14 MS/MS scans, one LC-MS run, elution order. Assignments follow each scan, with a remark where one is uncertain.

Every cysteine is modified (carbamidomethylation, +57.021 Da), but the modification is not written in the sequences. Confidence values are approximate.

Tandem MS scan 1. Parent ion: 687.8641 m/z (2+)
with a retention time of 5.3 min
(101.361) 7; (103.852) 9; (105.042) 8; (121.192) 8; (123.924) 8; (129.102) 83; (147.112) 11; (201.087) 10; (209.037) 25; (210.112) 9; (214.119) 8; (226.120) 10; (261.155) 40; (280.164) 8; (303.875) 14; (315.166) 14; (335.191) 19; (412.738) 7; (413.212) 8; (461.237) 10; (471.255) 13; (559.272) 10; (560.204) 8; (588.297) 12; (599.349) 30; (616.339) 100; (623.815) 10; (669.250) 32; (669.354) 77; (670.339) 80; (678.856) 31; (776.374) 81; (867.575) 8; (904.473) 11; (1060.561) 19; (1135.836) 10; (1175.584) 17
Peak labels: 147.112: y1; 335.191: y3; 776.374: y7; 904.473: y8; 1060.561: y10; 1175.584: y11; 588.297: y11++; 623.815: y12++; 315.166: b3; 471.255: b5; 599.349: b6; 412.738: b8++; 129.102: y1-H2O; 678.856: precursor-H2O++
Leading candidate: KADGVKPQTN(deam)STK (prob. 75%) / KADGVKPQ(deam)TNSTK (prob. 20%)
The doubt is over which residue is modified.

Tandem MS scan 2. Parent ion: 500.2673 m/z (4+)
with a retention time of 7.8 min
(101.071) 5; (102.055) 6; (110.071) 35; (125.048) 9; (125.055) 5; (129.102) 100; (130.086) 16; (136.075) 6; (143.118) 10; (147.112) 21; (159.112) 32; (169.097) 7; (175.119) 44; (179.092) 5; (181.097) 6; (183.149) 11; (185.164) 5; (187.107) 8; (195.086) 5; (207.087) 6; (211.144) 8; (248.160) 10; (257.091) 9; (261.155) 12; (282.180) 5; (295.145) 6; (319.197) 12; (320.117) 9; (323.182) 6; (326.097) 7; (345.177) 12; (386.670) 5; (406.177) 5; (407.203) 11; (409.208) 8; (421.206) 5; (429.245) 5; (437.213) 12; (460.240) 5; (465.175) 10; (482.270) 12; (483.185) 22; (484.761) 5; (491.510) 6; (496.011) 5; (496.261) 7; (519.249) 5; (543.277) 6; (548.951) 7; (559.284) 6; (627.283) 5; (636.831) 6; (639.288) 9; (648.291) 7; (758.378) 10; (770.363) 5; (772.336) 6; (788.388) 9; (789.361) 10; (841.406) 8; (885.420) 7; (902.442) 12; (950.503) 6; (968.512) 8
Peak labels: 147.112: y1; 248.160: y2; 319.197: y3; 559.284: y5; 758.378: y7; 968.512: y9; 484.761: y9++; 323.182: b3; 460.240: b4; 295.145: b5++; 789.361: b7; 902.442: b8; 129.102: y1-H2O; 130.086: y1-NH3; 950.503: y9-H2O; 169.097: b2-NH3; 772.336: b7-NH3; 386.670: b7-NH3++; 885.420: b8-NH3; 496.011: precursor-NH3++++; 282.180: int PLA; 101.071: imm Q; 102.055: imm E; 110.071: imm H; 496.261: precursor-NH3++++ isotope
Leading candidate: KGHHEAEIKPLAQSH(ox)ATK (prob. 35%) / KGHHEAELKPLAQSH(ox)ATK (prob. 35%)
I/L variants: identical fragment masses.

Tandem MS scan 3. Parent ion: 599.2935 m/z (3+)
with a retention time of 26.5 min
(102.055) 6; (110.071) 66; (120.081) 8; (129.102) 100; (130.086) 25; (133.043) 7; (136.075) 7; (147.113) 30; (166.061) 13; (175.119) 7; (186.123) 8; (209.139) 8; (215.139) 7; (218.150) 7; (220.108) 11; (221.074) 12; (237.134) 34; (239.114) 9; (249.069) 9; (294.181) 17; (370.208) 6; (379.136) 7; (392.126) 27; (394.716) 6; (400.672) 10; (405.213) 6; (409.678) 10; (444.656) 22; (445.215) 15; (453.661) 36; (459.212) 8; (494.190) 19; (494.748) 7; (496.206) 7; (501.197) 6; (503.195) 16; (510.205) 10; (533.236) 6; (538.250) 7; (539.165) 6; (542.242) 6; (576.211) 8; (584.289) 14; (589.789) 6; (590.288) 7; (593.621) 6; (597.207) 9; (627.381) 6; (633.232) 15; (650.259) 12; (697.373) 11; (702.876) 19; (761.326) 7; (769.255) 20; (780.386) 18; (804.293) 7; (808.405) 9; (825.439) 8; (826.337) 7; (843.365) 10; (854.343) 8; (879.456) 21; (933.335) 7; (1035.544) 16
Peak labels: 147.113: y1; 294.181: y2; 538.250: y4; 780.386: y6; 879.456: y7; 1035.544: y9; 702.876: y13++; 392.126: b3; 576.211: b5; 633.232: b6; 761.326: b7; 409.678: b8++; 459.212: b9++; 129.102: y1-H2O; 130.086: y1-NH3; 405.213: y3-H2O; 400.672: b8-H2O++; 593.621: precursor-NH3+++; 370.208: int PSGK; 102.055: imm E; 120.081: imm F
Leading candidate: M(ox)FD(-h2o)PSGKGVVNKDEFK (prob. 90%)
Molecular formula: C80H122N20O25S
Monoisotopic mass: 1794.8611 Da

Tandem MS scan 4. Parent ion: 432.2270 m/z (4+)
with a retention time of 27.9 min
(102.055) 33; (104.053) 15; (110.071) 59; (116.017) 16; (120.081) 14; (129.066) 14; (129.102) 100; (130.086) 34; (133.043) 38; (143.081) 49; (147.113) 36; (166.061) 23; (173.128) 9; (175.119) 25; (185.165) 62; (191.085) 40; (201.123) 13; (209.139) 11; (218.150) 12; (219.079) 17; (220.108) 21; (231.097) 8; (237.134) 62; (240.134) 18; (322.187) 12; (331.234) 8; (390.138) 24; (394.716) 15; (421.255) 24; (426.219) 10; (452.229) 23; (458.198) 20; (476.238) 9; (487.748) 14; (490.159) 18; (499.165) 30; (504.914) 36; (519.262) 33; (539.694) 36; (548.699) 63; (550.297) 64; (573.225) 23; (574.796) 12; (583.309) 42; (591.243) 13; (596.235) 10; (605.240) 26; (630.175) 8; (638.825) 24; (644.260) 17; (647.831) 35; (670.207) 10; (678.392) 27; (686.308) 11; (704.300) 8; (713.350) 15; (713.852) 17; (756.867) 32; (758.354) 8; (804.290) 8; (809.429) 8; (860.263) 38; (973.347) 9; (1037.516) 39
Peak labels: 175.119: y1; 322.187: y2; 421.255: y3; 550.297: y4; 678.392: y5; 809.429: y6; 1037.516: y9; 519.262: y9++; 583.309: y10++; 647.831: y11++; 713.350: y12++; 756.867: y13++; 504.914: y13+++; 574.796: y10-NH3++; 638.825: y11-H2O++; 185.165: a2; 102.055: imm E; 104.053: imm M; 120.081: imm F; 713.852: y12++ isotope
Leading candidate: VISMEKGGNMKEVFR with an M+1 precursor (prob. 99%)
Molecular formula: C74H125N21O22S2
Monoisotopic mass: 1723.8749 Da

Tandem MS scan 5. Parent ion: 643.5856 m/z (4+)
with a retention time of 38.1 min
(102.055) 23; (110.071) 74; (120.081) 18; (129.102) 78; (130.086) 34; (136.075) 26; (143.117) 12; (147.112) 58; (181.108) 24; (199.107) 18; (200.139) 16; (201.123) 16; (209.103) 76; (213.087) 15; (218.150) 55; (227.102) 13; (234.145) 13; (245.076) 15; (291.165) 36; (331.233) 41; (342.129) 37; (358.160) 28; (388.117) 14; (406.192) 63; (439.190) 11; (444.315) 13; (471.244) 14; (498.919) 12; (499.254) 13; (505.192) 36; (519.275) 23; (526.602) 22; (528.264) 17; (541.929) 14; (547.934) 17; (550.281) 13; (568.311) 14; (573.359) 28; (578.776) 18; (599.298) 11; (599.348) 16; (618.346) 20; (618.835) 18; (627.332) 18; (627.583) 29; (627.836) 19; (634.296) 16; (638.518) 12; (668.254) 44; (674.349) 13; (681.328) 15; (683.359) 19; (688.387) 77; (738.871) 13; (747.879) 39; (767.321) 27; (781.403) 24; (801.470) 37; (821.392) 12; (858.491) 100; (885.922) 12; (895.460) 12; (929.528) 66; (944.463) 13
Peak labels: 147.112: y1; 218.150: y2; 331.233: y3; 444.315: y4; 573.359: y5; 688.387: y6; 801.470: y7; 858.491: y8; 929.528: y9; 209.103: b2; 439.190: b4; 681.328: b6; 568.311: b10++; 618.835: b11++; 683.359: b12++; 747.879: b13++; 498.919: b13+++; 821.392: b14++; 547.934: b14+++; 129.102: y1-H2O; 130.086: y1-NH3; 200.139: y2-H2O; 201.123: y2-NH3; 674.349: b12-H2O++; 738.871: b13-H2O++; 181.108: a2; 627.332: precursor-CH4SO++++; 245.076: int DE; 358.160: int LDE; 471.244: int LDEI; 102.055: imm E; 110.071: imm H; 499.254: b13+++ isotope; 627.583: precursor-CH4SO++++ isotope; 627.836: precursor-CH4SO++++ 2nd isotope
Leading candidate: HATENKVKNLTEEM(ox)AGLDEIIAK with an M+1 precursor (prob. 99%)
Molecular formula: C109H184N30O39S
Monoisotopic mass: 2569.3058 Da

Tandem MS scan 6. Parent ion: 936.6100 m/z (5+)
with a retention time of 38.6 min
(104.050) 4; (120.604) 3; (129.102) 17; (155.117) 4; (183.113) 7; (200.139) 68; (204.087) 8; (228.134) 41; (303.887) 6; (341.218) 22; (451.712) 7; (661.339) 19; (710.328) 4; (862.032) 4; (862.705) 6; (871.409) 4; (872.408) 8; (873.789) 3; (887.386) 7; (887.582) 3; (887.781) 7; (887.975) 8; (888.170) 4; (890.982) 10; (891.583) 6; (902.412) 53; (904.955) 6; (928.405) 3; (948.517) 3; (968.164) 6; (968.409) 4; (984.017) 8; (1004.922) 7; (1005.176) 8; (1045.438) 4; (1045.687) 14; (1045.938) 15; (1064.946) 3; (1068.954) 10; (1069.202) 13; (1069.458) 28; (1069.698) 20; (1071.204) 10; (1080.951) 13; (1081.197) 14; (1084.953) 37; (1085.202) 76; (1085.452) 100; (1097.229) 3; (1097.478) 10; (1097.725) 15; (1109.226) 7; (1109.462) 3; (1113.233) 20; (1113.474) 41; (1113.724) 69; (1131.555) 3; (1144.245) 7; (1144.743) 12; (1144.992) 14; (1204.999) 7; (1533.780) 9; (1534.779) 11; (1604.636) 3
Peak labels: 902.412: y8; 451.712: y8++; 1131.555: y10; 710.328: y12++; 1204.999: y21++; 228.134: b2; 341.218: b3; 887.386: y15-H2O++; 200.139: a2; 104.050: imm M
Leading candidate: NLIGTYM(ox)CICGPGYQRRPDGEGCVDENECQTKPGICENGR with an M+2 precursor (prob. 40%) / NLIGTYMCICGP(ox)GYQRRPDGEGCVDENECQTKPGICENGR with an M+2 precursor (prob. 15%)
The doubt is over which residue is modified.

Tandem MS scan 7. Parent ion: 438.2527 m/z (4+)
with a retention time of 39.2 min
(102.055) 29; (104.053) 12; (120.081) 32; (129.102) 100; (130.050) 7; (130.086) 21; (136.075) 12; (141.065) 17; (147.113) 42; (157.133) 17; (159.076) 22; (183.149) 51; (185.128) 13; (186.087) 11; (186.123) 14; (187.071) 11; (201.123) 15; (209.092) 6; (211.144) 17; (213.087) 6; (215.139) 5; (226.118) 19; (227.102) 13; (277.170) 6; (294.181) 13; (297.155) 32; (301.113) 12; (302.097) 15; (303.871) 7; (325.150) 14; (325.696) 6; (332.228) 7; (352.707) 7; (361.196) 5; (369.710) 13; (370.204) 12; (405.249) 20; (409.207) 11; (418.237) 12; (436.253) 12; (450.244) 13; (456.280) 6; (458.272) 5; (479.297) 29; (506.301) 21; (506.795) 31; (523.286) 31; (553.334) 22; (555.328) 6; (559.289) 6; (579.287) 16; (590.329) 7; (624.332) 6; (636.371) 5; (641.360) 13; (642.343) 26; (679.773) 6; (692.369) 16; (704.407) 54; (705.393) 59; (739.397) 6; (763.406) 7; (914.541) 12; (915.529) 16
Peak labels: 147.113: y1; 332.228: y3; 479.297: y4; 704.407: y6; 352.707: y6++; 914.541: y8; 506.301: y9++; 187.071: b2; 302.097: b3; 642.343: b6; 739.397: b7; 370.204: b7++; 129.102: y1-H2O; 130.086: y1-NH3; 590.329: y5-NH3; 624.332: b6-H2O; 361.196: b7-H2O++; 159.076: a2; 294.181: int VPP; 405.249: int PPPL; 436.253: int PLPQ; 456.280: int DIKV; 120.081: imm F
Leading candidate: GQ(deam)DIKVPPPLPQFGKK (prob. 55%) / GQDIKVPPPLPQ(deam)FGKK (prob. 20%)
The doubt is over which residue is modified.

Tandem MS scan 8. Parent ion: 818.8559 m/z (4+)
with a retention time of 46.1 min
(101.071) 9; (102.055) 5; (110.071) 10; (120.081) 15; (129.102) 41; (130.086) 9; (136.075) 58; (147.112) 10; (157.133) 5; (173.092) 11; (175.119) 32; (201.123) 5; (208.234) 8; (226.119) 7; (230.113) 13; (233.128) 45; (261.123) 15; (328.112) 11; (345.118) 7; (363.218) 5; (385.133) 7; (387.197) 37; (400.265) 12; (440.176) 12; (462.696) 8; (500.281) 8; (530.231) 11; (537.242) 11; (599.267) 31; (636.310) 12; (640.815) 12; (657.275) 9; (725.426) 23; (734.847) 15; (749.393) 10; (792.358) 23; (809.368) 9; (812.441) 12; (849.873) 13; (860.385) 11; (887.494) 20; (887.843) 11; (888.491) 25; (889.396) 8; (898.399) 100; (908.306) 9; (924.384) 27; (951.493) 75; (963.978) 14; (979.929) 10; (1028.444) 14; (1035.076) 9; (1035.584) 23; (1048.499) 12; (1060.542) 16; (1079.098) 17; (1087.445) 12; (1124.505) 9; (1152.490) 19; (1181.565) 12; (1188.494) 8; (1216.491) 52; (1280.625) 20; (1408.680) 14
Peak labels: 175.119: y1; 387.197: y3; 500.281: y4; 725.426: y6; 363.218: y6++; 888.491: y7; 1060.542: y9; 1280.625: y11; 640.815: y11++; 734.847: y13++; 792.358: y14++; 849.873: y15++; 898.399: y16++; 599.267: y16+++; 979.929: y17++; 924.384: b7; 462.696: b7++; 1087.445: b8; 1216.491: b9; 657.275: b10++; 889.396: y16-H2O++; 860.385: b7-CH4SO; 1152.490: b9-CH4SO; 1188.494: a9; 233.128: int PY-CO; 261.123: int PY; 328.112: int PDD; 385.133: int PDDG; 102.055: imm E; 136.075: imm Y
Leading candidate: YNM(ox)RVEDYEPYPDDGMGYGDYPKLPDR with an M+1 precursor (prob. 99%)
Molecular formula: C144H203N35O49S2
Monoisotopic mass: 3270.3910 Da

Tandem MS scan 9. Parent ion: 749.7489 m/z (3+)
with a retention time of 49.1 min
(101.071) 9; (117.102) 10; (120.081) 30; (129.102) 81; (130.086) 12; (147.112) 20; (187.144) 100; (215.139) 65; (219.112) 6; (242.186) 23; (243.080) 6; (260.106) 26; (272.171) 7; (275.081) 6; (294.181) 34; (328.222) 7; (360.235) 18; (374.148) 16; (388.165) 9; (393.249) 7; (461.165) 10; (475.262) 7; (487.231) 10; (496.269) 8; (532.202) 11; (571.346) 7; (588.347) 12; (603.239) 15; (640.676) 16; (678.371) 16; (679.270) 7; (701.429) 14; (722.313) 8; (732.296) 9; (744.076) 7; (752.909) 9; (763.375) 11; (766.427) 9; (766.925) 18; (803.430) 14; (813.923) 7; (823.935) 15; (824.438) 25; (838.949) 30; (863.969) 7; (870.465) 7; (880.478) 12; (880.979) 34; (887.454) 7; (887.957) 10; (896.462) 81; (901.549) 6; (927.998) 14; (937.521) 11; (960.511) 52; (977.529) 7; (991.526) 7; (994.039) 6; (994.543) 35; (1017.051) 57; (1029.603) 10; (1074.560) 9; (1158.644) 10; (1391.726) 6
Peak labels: 147.112: y1; 294.181: y2; 393.249: y3; 991.526: y8; 496.269: y8++; 1391.726: y12; 752.909: y13++; 803.430: y14++; 838.949: y15++; 896.462: y16++; 960.511: y17++; 640.676: y17+++; 1017.051: y18++; 678.371: y18+++; 215.139: b2; 328.222: b3; 571.346: b5; 863.969: b16++; 927.998: b17++; 977.529: b18++; 129.102: y1-H2O; 130.086: y1-NH3; 887.454: y16-H2O++; 887.957: y16-NH3++; 187.144: a2; 744.076: precursor-NH3+++; 242.186: int LK; 101.071: imm Q; 120.081: imm F
Leading candidate: TILKDATLTALDRGQQ(deam)QVFK (prob. 50%) / TILKDATLTALDRGQ(deam)QQVFK (prob. 45%) / TILKDATLTALDRGQQQ(deam)VFK (prob. 5%)
The doubt is over which residue is modified.

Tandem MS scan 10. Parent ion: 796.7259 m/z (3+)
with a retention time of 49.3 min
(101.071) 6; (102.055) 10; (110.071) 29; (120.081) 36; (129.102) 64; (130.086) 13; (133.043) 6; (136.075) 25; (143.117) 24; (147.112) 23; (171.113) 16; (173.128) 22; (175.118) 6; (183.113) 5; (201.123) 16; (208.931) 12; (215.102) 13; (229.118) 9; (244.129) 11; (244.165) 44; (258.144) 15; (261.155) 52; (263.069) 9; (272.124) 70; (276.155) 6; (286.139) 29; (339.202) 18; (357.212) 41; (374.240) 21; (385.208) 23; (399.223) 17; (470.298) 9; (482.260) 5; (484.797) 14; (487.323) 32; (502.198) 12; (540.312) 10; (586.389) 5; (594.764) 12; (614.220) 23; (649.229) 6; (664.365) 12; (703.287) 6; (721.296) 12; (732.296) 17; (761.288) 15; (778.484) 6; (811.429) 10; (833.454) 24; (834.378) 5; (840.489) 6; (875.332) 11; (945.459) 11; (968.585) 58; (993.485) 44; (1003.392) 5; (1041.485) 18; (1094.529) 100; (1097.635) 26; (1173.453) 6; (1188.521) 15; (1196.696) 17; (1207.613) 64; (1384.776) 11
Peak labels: 147.112: y1; 968.585: y8; 484.797: y8++; 1097.635: y9; 1196.696: y10; 1384.776: y12; 614.220: b5; 761.288: b6; 875.332: b7; 1003.392: b8; 502.198: b8++; 129.102: y1-H2O; 130.086: y1-NH3; 540.312: y9-H2O++; 1173.453: b10-H2O; 101.071: imm Q; 102.055: imm E; 110.071: imm H; 120.081: imm F
Leading candidate: HETDMFNQSTVEPVDQLLRK with an M+1 precursor (prob. 90%)
Molecular formula: C102H163N29O35S
Monoisotopic mass: 2386.1587 Da

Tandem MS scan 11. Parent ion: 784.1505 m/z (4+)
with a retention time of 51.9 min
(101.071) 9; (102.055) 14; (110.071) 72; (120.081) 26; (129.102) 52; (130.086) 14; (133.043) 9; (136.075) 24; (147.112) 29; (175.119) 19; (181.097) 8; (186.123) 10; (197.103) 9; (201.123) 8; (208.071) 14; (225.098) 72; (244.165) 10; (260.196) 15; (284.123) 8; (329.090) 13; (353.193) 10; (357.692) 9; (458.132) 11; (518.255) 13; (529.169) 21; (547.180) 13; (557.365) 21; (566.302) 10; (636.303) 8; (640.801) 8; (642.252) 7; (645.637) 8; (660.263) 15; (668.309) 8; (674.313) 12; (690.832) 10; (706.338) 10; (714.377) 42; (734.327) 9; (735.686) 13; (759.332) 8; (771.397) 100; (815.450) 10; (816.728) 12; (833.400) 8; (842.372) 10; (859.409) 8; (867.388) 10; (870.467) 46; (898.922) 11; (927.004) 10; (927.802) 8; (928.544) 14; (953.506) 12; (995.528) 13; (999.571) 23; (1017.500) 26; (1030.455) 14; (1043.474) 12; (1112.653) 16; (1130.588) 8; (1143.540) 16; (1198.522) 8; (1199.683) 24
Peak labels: 147.112: y1; 260.196: y2; 557.365: y5; 815.450: y7; 999.571: y9; 1112.653: y10; 1199.683: y11; 995.528: y18++; 225.098: b2; 353.193: b3; 566.302: b5; 867.388: b8; 1030.455: b9; 1143.540: b10; 640.801: b11++; 842.372: b15++; 898.922: b16++; 674.313: b18+++; 735.686: b20+++; 859.409: b23+++; 129.102: y1-H2O; 130.086: y1-NH3; 197.103: a2; 201.123: int SL; 102.055: imm E; 110.071: imm H; 133.043: imm C(cam); 136.075: imm Y
Leading candidate: SHKNVADDYIHTAACLHSLALEEPTVIK with an M+1 precursor (prob. 99%)
Molecular formula: C137H218N38O44S
Monoisotopic mass: 3131.5710 Da

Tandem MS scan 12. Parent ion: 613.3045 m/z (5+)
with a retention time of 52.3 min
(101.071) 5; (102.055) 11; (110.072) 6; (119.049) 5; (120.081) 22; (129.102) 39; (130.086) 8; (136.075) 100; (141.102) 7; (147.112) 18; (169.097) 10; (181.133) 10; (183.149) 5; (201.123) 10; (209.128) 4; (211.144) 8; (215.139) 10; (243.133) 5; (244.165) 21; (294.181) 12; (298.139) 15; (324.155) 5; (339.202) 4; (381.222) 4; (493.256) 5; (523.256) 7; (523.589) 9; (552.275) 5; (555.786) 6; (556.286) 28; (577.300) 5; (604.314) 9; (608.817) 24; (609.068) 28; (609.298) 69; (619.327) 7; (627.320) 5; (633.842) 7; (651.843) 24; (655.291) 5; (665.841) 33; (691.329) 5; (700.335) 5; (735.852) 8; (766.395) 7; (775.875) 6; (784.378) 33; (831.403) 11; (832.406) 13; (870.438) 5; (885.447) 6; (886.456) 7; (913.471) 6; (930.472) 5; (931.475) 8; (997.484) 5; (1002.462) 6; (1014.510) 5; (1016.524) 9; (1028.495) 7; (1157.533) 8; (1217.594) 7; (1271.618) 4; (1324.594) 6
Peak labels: 147.112: y1; 244.165: y2; 381.222: y3; 619.327: y5; 766.395: y6; 913.471: y7; 1028.495: y8; 1157.533: y9; 700.335: y11++; 735.852: y12++; 784.378: y13++; 523.256: y13+++; 552.275: b10++; 1217.594: b11; 609.298: b11++; 665.841: b12++; 129.102: y1-H2O; 130.086: y1-NH3; 691.329: y11-H2O++; 775.875: y13-NH3++; 141.102: int PA-CO; 169.097: int PA; 215.139: int EL-CO; 243.133: int EL; 298.139: int PAE; 655.291: int PAELED; 102.055: imm E; 110.072: imm H; 120.081: imm F; 136.075: imm Y; 523.589: y13+++ isotope
Leading candidate: SKDM(ox)IIRGGENIYPAELEDFFHTHPK with an M+2 precursor (prob. 99%)
Molecular formula: C137H206N36O42S
Monoisotopic mass: 3059.4811 Da

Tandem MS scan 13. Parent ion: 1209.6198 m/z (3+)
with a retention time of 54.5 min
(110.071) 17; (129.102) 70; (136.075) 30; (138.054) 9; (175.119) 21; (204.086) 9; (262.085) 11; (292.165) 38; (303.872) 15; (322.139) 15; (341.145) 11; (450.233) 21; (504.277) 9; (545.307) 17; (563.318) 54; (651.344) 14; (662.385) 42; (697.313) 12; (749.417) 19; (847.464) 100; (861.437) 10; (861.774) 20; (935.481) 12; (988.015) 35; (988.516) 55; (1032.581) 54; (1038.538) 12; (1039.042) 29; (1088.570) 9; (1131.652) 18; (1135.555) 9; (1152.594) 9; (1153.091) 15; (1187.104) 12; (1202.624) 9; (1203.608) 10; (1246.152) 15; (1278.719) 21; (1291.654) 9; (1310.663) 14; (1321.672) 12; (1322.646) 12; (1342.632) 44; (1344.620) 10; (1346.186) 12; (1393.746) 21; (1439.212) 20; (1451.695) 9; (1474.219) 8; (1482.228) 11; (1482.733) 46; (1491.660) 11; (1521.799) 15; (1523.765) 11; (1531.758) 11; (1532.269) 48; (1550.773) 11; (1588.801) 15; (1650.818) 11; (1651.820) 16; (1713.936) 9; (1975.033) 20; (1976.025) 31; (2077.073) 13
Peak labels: 175.119: y1; 504.277: y4; 651.344: y5; 847.464: y7; 1032.581: y9; 1131.652: y10; 1278.719: y11; 1393.746: y12; 1521.799: y13; 1976.025: y17; 988.516: y17++; 2077.073: y18; 1039.042: y18++; 1088.570: y19++; 1153.091: y20++; 1202.624: y21++; 1246.152: y22++; 1310.663: y23++; 1346.186: y24++; 1439.212: y26++; 1482.733: y27++; 1532.269: y28++; 1588.801: y29++; 322.139: b3; 450.233: b4; 563.318: b5; 662.385: b6; 749.417: b7; 935.481: b9; 1135.555: b11; 1321.672: b13; 1650.818: b16; 1474.219: y27-NH3++; 1523.765: y28-NH3++; 545.307: b5-H2O; 1531.758: b15-H2O; 1203.608: precursor-NH3+++; 292.165: int YK; 136.075: imm Y; 1651.820: b16 isotope
Leading candidate: SAYKIVSGEAESVEVTPEN(deam)LQDFVGKPVFTVER with an M+1 precursor (prob. 90%)
Molecular formula: C162H253N39O55
Monoisotopic mass: 3624.8199 Da

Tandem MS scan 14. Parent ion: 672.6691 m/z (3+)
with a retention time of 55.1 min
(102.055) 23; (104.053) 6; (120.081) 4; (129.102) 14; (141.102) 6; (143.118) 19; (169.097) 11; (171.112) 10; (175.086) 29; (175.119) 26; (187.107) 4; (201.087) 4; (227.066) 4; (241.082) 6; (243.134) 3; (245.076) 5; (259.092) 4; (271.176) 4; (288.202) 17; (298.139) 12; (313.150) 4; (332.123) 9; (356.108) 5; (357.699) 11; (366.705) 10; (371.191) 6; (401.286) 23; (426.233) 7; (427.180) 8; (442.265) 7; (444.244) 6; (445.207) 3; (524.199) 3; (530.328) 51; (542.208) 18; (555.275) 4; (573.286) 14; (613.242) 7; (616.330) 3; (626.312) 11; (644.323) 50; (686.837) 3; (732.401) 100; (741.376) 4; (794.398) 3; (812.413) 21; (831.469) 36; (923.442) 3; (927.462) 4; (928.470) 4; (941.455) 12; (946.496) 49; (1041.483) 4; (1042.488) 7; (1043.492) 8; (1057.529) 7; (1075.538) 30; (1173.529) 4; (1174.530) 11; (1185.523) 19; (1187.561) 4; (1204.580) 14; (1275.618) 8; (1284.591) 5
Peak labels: 175.119: y1; 288.202: y2; 401.286: y3; 530.328: y4; 732.401: y5; 366.705: y5++; 831.469: y6; 946.496: y7; 1075.538: y8; 1204.580: y9; 1275.618: y10; 686.837: y11++; 444.244: b4; 573.286: b5; 644.323: b6; 741.376: b7; 371.191: b7++; 812.413: b8; 941.455: b9; 1185.523: b11; 1284.591: b12; 271.176: y2-NH3; 357.699: y5-H2O++; 1057.529: y8-H2O; 1187.561: y9-NH3; 313.150: b3-H2O; 426.233: b4-H2O; 555.275: b5-H2O; 626.312: b6-H2O; 794.398: b8-H2O; 923.442: b9-H2O; 616.330: a6; 141.102: int AP-CO; 169.097: int AP; 201.087: int EA; 227.066: int ED-H2O; 241.082: int EE-H2O; 243.134: int LE; 245.076: int ED; 259.092: int EE; 298.139: int EAP; 332.123: int W(ox)E; 427.180: int PAEE; 442.265: int KLEA; 445.207: int W(ox)EI; 542.208: int PAEED; 102.055: imm E
Leading candidate: DSKLEAPAEEDVW(ox)EILR (prob. 90%)
Molecular formula: C88H138N22O32
Monoisotopic mass: 2014.9848 Da

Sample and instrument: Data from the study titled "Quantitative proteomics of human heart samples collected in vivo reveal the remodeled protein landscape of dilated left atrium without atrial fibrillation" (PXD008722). The sample material stems from Homo sapiens. Recorded for this sample: material: right atrium biopsy; clinical group: mitral valve regurgitation; fraction: 3. Enzyme: trypsin. Instrument = Q Exactive; fragmentation = HCD.